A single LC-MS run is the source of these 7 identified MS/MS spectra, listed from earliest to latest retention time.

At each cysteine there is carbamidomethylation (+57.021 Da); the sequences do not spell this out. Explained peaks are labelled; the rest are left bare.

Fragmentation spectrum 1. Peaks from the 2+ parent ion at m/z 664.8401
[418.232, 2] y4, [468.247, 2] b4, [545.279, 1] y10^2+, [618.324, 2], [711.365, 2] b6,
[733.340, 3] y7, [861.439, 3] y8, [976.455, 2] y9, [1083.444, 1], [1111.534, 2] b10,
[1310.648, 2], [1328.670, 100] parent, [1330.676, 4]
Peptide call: (-17.03)-QKLDKDAEAEAK
Match confidence: very likely
Share of listed intensity explained: 92%; Neutral mass: 1327.666 Da; Order not fixed by the main ion series: Q1-K2, A7-E8, A9-E10, A11-K12

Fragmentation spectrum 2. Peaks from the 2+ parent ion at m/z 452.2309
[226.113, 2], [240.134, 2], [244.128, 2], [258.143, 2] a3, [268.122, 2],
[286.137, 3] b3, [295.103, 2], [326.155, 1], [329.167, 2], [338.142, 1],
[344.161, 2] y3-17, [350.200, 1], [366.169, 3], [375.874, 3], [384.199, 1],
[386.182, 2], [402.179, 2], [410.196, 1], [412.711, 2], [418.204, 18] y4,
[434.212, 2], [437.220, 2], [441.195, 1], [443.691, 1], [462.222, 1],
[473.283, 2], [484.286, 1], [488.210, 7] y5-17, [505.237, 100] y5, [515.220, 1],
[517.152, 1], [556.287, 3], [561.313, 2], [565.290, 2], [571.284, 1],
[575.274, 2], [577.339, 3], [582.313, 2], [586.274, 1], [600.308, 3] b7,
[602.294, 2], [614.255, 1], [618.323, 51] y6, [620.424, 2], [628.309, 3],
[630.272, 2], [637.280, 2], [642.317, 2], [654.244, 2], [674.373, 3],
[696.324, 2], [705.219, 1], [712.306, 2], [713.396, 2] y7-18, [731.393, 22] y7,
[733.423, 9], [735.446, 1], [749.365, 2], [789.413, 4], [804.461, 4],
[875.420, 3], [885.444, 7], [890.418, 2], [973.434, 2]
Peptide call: GDLLSGGER
Match confidence: near certain
Share of listed intensity explained: 64%; Neutral mass: 902.447 Da; Order not fixed by the main ion series: G1-D2, E8-R9

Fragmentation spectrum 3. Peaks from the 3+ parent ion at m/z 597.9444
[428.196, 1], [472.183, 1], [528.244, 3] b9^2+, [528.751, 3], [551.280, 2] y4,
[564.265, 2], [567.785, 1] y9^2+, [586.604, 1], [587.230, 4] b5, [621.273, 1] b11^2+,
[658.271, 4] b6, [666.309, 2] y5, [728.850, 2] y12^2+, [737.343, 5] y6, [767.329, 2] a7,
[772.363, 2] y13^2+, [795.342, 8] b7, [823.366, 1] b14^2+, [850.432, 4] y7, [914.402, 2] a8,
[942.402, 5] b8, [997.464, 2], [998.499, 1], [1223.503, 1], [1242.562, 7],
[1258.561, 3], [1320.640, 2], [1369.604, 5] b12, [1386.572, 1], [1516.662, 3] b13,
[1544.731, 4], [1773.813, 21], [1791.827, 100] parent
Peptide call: (-17.03)-QHSHNAHFLADQFEK
Match confidence: near certain
Share of listed intensity explained: 75%; Neutral mass: 1790.811 Da; Order not fixed by the main ion series: Q1-H2, H4-N5

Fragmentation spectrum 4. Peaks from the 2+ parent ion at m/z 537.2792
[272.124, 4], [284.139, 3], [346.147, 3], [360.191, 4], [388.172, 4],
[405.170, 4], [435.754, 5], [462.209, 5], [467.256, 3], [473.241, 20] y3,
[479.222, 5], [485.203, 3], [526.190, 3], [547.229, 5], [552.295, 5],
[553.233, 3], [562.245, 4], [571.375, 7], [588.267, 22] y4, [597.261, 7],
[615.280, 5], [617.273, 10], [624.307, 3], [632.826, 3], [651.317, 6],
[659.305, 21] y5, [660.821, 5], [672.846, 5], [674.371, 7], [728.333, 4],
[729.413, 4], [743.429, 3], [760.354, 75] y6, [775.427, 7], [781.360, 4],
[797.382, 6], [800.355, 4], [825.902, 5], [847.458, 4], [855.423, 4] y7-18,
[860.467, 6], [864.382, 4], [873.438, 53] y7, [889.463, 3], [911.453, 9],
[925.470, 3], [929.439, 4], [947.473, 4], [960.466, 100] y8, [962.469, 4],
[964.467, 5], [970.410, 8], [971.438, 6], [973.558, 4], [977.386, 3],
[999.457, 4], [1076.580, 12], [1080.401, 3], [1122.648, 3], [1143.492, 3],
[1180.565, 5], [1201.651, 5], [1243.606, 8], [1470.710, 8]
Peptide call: ISITADYYK
Match confidence: near certain
Share of listed intensity explained: 52%; Neutral mass: 1072.544 Da; Order not fixed by the main ion series: Y7-K9

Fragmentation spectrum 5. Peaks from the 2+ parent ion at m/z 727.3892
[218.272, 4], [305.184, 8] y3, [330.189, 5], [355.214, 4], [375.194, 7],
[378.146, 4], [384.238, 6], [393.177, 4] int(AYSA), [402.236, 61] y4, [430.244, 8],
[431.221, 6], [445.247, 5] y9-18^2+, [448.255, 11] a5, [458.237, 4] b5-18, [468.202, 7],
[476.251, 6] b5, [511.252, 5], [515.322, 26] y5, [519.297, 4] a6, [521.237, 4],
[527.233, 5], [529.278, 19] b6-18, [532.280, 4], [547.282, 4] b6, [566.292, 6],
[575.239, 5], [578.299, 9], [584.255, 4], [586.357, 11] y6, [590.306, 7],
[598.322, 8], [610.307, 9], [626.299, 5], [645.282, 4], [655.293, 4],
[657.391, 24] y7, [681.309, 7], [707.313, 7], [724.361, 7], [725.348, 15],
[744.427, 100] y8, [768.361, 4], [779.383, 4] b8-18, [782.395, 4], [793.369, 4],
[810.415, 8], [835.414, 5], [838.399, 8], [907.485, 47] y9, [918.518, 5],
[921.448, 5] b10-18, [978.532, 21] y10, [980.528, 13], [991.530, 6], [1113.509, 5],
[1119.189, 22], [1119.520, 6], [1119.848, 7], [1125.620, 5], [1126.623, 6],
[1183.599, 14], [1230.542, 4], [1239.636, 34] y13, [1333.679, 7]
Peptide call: TLGGFAYSAALPSAK
Match confidence: near certain
Share of listed intensity explained: 57%; Neutral mass: 1452.764 Da; Order not fixed by the main ion series: T1-L2, G3-F5, S13-K15

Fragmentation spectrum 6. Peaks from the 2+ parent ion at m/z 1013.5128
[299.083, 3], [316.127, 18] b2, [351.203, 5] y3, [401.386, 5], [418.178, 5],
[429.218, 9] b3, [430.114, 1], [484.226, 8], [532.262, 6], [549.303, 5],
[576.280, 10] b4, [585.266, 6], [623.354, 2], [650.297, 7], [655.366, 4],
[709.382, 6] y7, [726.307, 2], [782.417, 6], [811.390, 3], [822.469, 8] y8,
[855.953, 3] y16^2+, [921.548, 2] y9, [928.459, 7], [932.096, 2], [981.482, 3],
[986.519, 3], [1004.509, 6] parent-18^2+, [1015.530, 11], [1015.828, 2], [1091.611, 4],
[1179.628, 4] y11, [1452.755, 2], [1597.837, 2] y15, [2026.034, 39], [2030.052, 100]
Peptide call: WELFPSSEEVLSVTAFGK
Match confidence: very likely
Share of listed intensity explained: 24%; Neutral mass: 2025.011 Da; Order not fixed by the main ion series: W1-E2, P5-S7, S12-A15, F16-K18

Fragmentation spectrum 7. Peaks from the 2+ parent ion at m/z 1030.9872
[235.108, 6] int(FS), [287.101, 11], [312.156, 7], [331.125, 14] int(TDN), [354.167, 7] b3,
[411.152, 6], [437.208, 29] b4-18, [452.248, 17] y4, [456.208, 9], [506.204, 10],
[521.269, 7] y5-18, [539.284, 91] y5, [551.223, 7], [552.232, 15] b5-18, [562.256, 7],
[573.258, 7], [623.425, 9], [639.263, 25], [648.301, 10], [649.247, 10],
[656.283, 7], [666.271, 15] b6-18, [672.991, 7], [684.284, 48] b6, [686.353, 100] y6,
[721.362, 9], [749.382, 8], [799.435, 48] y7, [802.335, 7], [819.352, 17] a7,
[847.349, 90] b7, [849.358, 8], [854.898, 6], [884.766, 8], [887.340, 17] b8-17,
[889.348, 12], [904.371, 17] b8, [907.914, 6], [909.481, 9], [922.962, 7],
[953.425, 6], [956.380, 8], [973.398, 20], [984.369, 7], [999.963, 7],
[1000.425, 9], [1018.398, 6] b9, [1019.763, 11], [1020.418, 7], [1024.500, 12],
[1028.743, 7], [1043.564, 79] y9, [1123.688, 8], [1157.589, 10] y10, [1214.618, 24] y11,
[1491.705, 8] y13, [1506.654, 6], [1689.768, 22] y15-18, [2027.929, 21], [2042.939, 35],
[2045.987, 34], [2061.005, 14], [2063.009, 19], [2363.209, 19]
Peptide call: (-17.03)-QEITDNYGNPFLFSFGTK
Match confidence: near certain
Share of listed intensity explained: 60%; Neutral mass: 2059.960 Da; Order not fixed by the main ion series: Q1-I3, T4-D5, P10-F11, F15-K18

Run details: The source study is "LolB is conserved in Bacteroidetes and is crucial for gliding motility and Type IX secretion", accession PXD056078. Sample from Flavobacterium johnsoniae. Protease: trypsin. Spectra were acquired on timsTOF Pro.